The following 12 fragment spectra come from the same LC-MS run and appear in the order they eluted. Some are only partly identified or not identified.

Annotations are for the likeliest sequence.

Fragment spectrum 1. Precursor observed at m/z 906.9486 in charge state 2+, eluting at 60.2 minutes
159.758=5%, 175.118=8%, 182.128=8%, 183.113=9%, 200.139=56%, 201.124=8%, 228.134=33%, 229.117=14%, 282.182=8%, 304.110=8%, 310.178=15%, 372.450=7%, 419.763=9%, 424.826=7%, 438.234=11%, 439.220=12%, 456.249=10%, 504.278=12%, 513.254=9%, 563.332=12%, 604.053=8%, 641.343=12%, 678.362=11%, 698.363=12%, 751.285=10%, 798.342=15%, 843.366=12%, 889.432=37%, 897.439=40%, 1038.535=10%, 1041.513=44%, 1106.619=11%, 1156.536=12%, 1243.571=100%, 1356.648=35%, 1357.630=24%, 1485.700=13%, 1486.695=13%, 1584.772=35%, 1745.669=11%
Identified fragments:
175.118: y1 +R
504.278: y4 +EIS
641.343: y5 +H
698.363: y6 +G
1041.513: y9 +TNQ
1156.536: y10 +D
1243.571: y11 +S
1356.648: y12 +L
1485.700: y13 +E
1584.772: y14 +V
228.134: b2 +QV
456.249: b4 +VE
310.178: b3-NH3
438.234: b4-H2O
439.220: b4-NH3
200.139: a2
897.439: precursor-H2O^2+
183.113: internal-LS-H2O
201.124: internal-LS
229.117: internal-VE
1486.695: y13 M+1
Best hit: QVVELSDTNQGHEISR with an M+1 precursor
Confidence: almost certain

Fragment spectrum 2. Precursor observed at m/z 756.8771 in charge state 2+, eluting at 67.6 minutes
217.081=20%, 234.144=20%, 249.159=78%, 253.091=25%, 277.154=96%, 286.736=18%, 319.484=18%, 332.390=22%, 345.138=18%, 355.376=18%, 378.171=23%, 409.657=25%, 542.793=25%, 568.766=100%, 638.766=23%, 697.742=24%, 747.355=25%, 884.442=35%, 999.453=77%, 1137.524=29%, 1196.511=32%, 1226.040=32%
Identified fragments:
234.144: y2 +SK
884.442: y8
999.453: y9 +D
568.766: y10^2+ +H
277.154: b2 +YL
249.159: a2
747.355: precursor-H2O^2+
253.091: internal-HD
Best hit: YLVHDGLEYTSSK with an M+1 precursor
Confidence: more likely than not

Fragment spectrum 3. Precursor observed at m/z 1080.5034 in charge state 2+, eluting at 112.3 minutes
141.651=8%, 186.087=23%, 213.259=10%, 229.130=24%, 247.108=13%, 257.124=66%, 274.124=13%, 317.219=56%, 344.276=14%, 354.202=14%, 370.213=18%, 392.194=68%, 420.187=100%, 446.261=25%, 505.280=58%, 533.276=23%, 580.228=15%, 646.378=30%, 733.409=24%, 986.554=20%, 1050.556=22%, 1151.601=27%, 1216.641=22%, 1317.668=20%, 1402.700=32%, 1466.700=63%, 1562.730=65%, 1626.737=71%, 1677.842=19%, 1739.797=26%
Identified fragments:
317.219: y3 +GLK
446.261: y4 +E
646.378: y6 +SL
733.409: y7 +S
1050.556: y10 +GM(ox)I
1151.601: y11 +T
1466.700: y14 +GEE
1626.737: y15 +C(cam)
186.087: b3 +GAG
257.124: b4 +A
420.187: b5 +Y
533.276: b6 +I
986.554: y10-CH4SO
1216.641: y12-CH4SO
1402.700: y14-CH4SO
1562.730: y15-CH4SO
229.130: a4
392.194: a5
505.280: a6
274.124: internal-IC(cam)
Best hit: GAGAYIC(cam)GEETGM(ox)ISSLEGLK with an M+1 precursor
Confidence: almost certain

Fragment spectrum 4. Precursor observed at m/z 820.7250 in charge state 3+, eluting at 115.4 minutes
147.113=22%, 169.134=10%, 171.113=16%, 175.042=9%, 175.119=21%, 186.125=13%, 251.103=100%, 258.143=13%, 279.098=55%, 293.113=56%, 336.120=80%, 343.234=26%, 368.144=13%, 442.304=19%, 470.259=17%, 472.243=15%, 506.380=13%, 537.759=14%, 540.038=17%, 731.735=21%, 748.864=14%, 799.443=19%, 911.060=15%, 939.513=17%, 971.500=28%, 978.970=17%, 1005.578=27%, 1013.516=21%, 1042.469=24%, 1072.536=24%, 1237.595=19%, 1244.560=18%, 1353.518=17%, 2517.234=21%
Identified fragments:
147.113: y1 +K
343.234: y3 +PV
799.443: y7
971.500: y9 +GD
1072.536: y10 +T
279.098: b2 +DY
336.120: b3 +G
251.103: a2
171.113: internal-GI
258.143: internal-GVT
Best hit: DYGVTGFEGGIQYTGDGYVHPVK with an M+1 precursor
Confidence: highly likely

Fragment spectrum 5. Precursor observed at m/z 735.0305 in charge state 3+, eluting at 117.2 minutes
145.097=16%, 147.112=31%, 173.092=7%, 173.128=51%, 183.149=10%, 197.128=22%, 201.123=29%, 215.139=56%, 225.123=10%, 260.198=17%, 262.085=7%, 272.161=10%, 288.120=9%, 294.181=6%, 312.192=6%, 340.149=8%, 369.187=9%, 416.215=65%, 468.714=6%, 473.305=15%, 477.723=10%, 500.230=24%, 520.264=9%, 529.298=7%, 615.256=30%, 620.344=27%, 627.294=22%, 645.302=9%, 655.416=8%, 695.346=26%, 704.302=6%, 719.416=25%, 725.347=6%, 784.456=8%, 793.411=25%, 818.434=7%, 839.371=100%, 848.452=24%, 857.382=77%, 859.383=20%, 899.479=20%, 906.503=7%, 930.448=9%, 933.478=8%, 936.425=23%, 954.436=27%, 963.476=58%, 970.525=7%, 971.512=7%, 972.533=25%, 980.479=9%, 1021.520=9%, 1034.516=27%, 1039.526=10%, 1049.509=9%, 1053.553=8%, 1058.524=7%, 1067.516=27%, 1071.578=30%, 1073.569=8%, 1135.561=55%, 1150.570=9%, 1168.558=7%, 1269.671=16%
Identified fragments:
147.112: y1 +K
260.198: y2 +I
473.305: y4 +NV
620.344: y5 +M(ox)
719.416: y6 +V
848.452: y7 +E
963.476: y8 +D
1034.516: y9 +A
1135.561: y10 +T
980.479: y17^2+
645.302: b5
857.382: b7 +PD
954.436: b8 +P
477.723: b8^2+
1067.516: b9 +I
1168.558: b10 +T
655.416: y6-CH4SO
784.456: y7-CH4SO
416.215: y7-NH3^2+
899.479: y8-CH4SO
970.525: y9-CH4SO
225.123: b2-H2O
340.149: b3-H2O
627.294: b5-H2O
839.371: b7-H2O
936.425: b8-H2O
468.714: b8-H2O^2+
1049.509: b9-H2O
1150.570: b10-H2O
215.139: a2
1039.526: a9
145.097: internal-TA-CO
173.092: internal-TA
262.085: internal-M(ox)N
288.120: internal-TAD
294.181: internal-PIT-H2O
312.192: internal-PIT
369.187: internal-RPD
500.230: internal-DMRP
Best hit: EIDMRPDPITADEVM(ox)NVIK with an M+1 precursor
Confidence: almost certain

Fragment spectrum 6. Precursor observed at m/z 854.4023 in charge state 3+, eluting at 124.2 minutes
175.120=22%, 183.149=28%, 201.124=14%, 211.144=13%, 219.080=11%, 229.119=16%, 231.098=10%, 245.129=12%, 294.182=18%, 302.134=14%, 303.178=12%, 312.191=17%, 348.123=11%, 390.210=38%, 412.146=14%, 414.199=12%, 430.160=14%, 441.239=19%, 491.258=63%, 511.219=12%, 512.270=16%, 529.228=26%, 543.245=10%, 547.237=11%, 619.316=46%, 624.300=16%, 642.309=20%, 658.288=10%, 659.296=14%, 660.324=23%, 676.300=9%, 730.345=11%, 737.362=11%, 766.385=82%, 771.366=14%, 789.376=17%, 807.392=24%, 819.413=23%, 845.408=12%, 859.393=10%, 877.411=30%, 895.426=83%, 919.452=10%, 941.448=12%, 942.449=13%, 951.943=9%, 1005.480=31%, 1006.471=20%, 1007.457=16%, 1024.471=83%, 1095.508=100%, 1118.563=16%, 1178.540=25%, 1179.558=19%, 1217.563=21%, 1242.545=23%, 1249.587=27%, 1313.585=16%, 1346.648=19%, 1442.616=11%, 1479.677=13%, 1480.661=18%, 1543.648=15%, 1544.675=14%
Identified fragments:
175.120: y1 +R
303.178: y2 +Q
390.210: y3 +S
491.258: y4 +T
619.316: y5 +Q
766.385: y6 +F
895.426: y7 +E
1024.471: y8 +E
1095.508: y9 +A
1242.545: y10 +M(ox)
1313.585: y11 +A
1442.616: y12 +E
877.411: y15^2+ +PIT
229.119: b2 +ID
660.324: b7
807.392: b8 +F
1178.540: y10-CH4SO
1249.587: y11-CH4SO
1479.677: y13-CH4SO
845.408: y15-CH4SO^2+
543.245: b6-H2O
642.309: b7-H2O
789.376: b8-H2O
201.124: a2
183.149: internal-PI-CO
211.144: internal-PI
219.080: internal-AM(ox)
231.098: internal-TE
245.129: internal-FP
294.182: internal-PIT-H2O
302.134: internal-TEA
312.191: internal-PIT
348.123: internal-EAM(ox)
512.270: internal-PITEA
Best hit: IDGSSTVFPITEAM(ox)AEEFQTSQR with an M+1 precursor
Confidence: almost certain

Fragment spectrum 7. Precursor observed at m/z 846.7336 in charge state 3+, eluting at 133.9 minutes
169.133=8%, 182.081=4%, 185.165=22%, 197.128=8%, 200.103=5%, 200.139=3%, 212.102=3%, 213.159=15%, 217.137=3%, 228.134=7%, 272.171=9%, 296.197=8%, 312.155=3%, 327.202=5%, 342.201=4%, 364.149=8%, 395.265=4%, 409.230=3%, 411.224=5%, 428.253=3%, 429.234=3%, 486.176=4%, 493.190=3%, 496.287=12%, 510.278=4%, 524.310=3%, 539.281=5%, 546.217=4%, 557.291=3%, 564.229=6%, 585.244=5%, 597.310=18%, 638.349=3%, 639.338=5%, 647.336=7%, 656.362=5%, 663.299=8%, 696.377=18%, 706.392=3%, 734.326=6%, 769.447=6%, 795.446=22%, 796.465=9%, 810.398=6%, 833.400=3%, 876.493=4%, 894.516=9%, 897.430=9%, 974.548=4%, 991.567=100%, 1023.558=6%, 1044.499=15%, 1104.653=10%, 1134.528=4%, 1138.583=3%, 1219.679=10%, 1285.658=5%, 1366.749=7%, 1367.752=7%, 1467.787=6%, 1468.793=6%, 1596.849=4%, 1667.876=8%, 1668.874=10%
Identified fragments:
647.336: y6
810.398: y7 +Y
897.430: y8 +S
1044.499: y9 +F
217.137: a2
Best hit: MLQEFFLPNC(cam)NVFSYGQVESK with an M+1 precursor
Confidence: about even

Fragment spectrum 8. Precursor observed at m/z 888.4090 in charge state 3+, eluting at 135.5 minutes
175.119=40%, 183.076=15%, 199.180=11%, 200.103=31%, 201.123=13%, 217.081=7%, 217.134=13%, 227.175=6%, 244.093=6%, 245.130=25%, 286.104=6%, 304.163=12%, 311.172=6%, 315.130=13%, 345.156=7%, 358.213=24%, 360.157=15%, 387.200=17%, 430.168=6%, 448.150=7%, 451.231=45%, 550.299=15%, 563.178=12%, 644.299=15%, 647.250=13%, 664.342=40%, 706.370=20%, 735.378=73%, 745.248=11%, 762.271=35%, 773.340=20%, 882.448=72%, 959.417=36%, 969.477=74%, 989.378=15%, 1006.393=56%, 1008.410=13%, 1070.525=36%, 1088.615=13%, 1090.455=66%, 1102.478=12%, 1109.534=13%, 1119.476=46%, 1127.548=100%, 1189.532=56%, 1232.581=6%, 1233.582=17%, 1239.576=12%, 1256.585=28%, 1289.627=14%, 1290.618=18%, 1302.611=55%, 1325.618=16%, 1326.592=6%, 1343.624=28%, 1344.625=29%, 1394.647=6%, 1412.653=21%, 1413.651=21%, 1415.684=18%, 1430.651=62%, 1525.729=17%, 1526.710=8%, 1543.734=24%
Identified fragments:
175.119: y1 +R
304.163: y2 +E
451.231: y3 +F
550.299: y4 +V
664.342: y5 +N
735.378: y6 +A
882.448: y7 +F
969.477: y8 +S
1070.525: y9 +T
1127.548: y10 +G
1256.585: y11 +E
1343.624: y12 +S
1430.651: y13 +S
1543.734: y14 +I
200.103: b2 +AQ
315.130: b3 +D
647.250: b6 +SNM
762.271: b7 +D
1006.393: b9 +PF
1119.476: b10 +I
1109.534: y10-H2O
1325.618: y12-H2O
1326.592: y12-NH3
1412.653: y13-H2O
1525.729: y14-H2O
1526.710: y14-NH3
183.076: b2-NH3
745.248: b7-NH3
199.180: internal-II-CO
201.123: internal-IS
217.081: internal-SE
217.134: internal-PF-CO
227.175: internal-II
244.093: internal-QD
245.130: internal-PF
358.213: internal-PFI
360.157: internal-DPF
448.150: internal-DSNM
1344.625: y12 M+1
1413.651: y13-H2O M+1
Best hit: AQDSNMDPFIISSEGTSFANVFER with an M+1 precursor
Confidence: almost certain

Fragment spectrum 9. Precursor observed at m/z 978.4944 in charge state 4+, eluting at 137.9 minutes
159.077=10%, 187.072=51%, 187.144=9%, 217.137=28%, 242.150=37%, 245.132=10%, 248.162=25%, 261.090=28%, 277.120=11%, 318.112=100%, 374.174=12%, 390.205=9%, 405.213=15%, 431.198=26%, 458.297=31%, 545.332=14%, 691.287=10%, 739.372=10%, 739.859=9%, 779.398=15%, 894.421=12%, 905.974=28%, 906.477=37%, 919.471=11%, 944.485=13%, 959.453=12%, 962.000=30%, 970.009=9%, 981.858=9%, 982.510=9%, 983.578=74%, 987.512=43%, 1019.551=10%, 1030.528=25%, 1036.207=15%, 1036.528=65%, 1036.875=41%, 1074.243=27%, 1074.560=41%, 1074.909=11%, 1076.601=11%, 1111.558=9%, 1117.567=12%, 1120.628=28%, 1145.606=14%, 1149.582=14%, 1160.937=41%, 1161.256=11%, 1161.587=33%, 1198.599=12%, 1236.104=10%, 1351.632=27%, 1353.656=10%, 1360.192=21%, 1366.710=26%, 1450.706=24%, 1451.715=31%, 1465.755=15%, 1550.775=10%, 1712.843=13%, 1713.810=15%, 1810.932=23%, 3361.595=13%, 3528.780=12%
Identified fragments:
248.162: y2 +TK
458.297: y4 +PL
545.332: y5 +S
983.578: y9
1120.628: y10 +H
1366.710: y12 +MD
1465.755: y13 +V
1810.932: y16 +PTF
905.974: y16^2+
970.009: y17^2+ +Q
1019.551: y18^2+ +V
906.477: y24^3+
1036.207: y27^3+ +FEL
187.072: b2 +GE
318.112: b3 +M
431.198: b4 +I
691.287: b6 +ME
1149.582: b20^2+
159.077: a2
374.174: internal-EMI
390.205: internal-ELF
Best hit: GEMIMELFELTAEQHLVQPTFVMDHPVEISPLTK with an M+1 precursor
Confidence: almost certain

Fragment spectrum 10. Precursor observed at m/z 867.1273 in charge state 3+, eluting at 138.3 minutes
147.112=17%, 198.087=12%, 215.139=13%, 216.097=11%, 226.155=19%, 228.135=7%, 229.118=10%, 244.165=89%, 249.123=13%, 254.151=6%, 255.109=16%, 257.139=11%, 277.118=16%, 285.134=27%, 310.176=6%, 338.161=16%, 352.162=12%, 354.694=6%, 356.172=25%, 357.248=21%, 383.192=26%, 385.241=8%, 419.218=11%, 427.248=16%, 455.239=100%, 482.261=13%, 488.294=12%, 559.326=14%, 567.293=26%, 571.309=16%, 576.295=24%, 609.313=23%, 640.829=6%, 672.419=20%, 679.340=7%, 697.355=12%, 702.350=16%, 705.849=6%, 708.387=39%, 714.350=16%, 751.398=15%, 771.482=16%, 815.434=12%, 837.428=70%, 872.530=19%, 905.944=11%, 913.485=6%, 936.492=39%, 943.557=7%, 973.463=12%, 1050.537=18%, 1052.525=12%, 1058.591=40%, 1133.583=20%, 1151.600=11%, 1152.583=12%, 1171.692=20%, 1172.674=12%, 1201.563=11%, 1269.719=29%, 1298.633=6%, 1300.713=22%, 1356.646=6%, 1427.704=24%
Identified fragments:
147.112: y1 +K
244.165: y2 +P
357.248: y3 +I
488.294: y4 +M
559.326: y5 +A
672.419: y6 +I
771.482: y7 +V
872.530: y8 +T
943.557: y9 +A
1058.591: y10 +D
1171.692: y11 +I
1300.713: y12 +E
285.134: b2 +HF
356.172: b3 +A
455.239: b4 +V
609.313: b6 +PG
708.387: b7 +V
354.694: b7^2+
837.428: b8 +E
419.218: b8^2+
936.492: b9 +V
1050.537: b10 +N
1151.600: b11 +T
576.295: b11^2+
1298.633: b12 +F
1427.704: b13 +E
714.350: b13^2+
226.155: y2-H2O
338.161: b3-H2O
1133.583: b11-H2O
567.293: b11-H2O^2+
640.829: b12-H2O^2+
705.849: b13-NH3^2+
905.944: b17-NH3^2+
257.139: a2
427.248: a4
198.087: internal-NT-H2O
216.097: internal-NT
229.118: internal-VE
249.123: internal-TF
254.151: internal-VPG
277.118: internal-FE
383.192: internal-PGVE
385.241: internal-ATVI
482.261: internal-PGVEV
Best hit: HFAVPGVEVNTFEIDATVIAMIPK with an M+1 precursor
Confidence: almost certain

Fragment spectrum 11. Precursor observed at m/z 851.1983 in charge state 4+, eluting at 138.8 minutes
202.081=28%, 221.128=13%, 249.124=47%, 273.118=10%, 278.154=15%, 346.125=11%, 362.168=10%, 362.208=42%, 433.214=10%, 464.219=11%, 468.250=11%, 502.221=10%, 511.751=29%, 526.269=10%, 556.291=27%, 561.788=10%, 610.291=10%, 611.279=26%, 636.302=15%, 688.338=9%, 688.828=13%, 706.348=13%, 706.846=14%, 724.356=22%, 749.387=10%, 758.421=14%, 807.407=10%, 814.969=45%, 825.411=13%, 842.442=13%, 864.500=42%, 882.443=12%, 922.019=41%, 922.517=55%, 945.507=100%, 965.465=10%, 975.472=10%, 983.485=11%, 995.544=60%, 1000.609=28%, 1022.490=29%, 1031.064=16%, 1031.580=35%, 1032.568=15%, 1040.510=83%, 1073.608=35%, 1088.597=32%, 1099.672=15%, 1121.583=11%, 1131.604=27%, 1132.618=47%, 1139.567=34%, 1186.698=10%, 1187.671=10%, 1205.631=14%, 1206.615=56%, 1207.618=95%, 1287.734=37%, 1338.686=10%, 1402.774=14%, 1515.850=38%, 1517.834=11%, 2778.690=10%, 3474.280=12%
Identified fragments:
278.154: y2 +MK
464.219: y4 +GE
636.302: y6 +TA
749.387: y7 +I
945.507: y9 +PV
1073.608: y10 +K
1186.698: y11 +I
1287.734: y12 +T
1402.774: y13 +D
468.250: y13^3+
1515.850: y14 +L
758.421: y14^2+
814.969: y15^2+ +I
864.500: y16^2+ +V
922.019: y17^2+ +D
995.544: y18^2+ +F
1031.064: y19^2+ +A
1131.604: y21^2+ +SN
611.279: b6
724.356: b7 +L
825.411: b8 +T
882.443: b9 +G
983.485: b10 +T
1040.510: b11 +G
1139.567: b12 +V
706.348: b15^2+ +SNA
807.407: b8-H2O
965.465: b10-H2O
1022.490: b11-H2O
511.751: b11-H2O^2+
202.081: internal-SN
273.118: internal-SNA
706.846: b15^2+ M+1
922.517: y17^2+ M+1
Best hit: LTDSHGLTGTGVSNAFDVILDTIKPVITAGEMK with an M+1 precursor
Confidence: almost certain

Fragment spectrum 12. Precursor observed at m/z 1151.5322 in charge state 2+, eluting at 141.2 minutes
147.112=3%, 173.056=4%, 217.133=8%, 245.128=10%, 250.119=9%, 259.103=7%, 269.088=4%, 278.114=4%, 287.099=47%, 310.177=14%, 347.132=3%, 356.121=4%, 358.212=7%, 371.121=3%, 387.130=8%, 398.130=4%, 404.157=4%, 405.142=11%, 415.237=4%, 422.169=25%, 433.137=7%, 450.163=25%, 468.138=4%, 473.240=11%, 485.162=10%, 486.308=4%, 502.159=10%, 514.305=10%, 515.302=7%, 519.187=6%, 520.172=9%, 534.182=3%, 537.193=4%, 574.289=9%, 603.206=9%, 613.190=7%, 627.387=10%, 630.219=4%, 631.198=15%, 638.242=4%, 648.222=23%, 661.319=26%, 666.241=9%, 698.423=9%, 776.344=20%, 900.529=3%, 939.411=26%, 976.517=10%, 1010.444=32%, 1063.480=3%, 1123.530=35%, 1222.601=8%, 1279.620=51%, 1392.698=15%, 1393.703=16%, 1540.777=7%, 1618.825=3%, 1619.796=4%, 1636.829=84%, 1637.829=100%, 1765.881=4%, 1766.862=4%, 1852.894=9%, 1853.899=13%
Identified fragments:
147.112: y1 +K
310.177: y2 +Y
473.240: y3 +Y
574.289: y4 +T
661.319: y5 +S
776.344: y6 +D
939.411: y7 +Y
1010.444: y8 +A
1123.530: y9 +L
1222.601: y10 +V
1279.620: y11 +G
1392.698: y12 +L
1636.829: y14 +PF
1765.881: y15 +E
1852.894: y16 +S
173.056: b2 +N(deam)G
287.099: b3 +N
450.163: b4 +Y
537.193: b5 +S
666.241: b6 +E
1618.825: y14-H2O
1619.796: y14-NH3
269.088: b3-H2O
433.137: b4-NH3
519.187: b5-H2O
520.172: b5-NH3
648.222: b6-H2O
259.103: a3
422.169: a4
638.242: a6
217.133: internal-PF-CO
245.128: internal-PF
250.119: internal-NY-CO
278.114: internal-NY
358.212: internal-PFL
415.237: internal-PFLG
514.305: internal-PFLGV
627.387: internal-PFLGVL
1393.703: y12 M+1
1637.829: y14 M+1
1853.899: y16 M+1
Best hit: N(deam)GNYSEPFLGVLAYDSTYYK
Confidence: highly likely
Other contenders: NGN(deam)YSEPFLGVLAYDSTYYK (less likely)

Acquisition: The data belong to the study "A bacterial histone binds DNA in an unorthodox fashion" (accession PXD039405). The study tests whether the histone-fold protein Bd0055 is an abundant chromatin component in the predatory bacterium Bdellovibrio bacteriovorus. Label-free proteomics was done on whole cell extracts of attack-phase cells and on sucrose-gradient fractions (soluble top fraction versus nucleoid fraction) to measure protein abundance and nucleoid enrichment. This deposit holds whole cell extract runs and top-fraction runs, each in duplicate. Experimental condition: organism: Bdellovibrio bacteriovorus; material: cells; extract: whole cell extract; method: Q Exactive, HCD, 120 min gradient. Proteins were cut into peptides with trypsin. Precursors were fragmented using HCD.